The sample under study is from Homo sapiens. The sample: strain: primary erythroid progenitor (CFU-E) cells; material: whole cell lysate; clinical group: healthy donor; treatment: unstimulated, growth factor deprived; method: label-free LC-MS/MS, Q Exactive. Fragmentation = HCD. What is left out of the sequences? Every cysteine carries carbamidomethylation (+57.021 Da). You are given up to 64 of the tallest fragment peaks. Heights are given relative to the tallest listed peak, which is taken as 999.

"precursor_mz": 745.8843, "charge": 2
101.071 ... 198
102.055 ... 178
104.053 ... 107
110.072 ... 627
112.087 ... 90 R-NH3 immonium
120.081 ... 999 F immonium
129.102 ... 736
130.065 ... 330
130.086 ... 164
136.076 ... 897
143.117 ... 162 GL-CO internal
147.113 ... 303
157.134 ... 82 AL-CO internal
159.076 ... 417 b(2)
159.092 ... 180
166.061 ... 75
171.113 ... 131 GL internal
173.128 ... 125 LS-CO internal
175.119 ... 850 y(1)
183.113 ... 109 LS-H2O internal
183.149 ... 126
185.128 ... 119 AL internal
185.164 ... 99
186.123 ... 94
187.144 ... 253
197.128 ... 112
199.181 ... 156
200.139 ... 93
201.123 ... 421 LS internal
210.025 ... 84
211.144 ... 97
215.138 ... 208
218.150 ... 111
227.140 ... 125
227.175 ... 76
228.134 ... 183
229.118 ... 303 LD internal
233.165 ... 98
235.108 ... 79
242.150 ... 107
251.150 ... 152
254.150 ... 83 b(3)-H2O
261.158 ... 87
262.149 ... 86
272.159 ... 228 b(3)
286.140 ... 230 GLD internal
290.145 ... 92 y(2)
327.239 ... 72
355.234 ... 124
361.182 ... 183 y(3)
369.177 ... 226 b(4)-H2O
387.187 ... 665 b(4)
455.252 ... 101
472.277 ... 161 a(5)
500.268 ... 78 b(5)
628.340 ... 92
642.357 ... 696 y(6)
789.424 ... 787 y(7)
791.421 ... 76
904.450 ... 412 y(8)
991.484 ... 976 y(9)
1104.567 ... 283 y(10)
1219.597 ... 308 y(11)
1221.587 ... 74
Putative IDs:
1. TGLDLSDFPALADR (prob. 90%)
Mods: none
Intensity explained: 58%
Protein match: CCR4-NOT transcription complex subunit 2 (CNOT2, Q9NZN8)
Protein positions: 223-236
Species: Homo sapiens
Order not fixed by the main ion series: T1-G2, P9-L11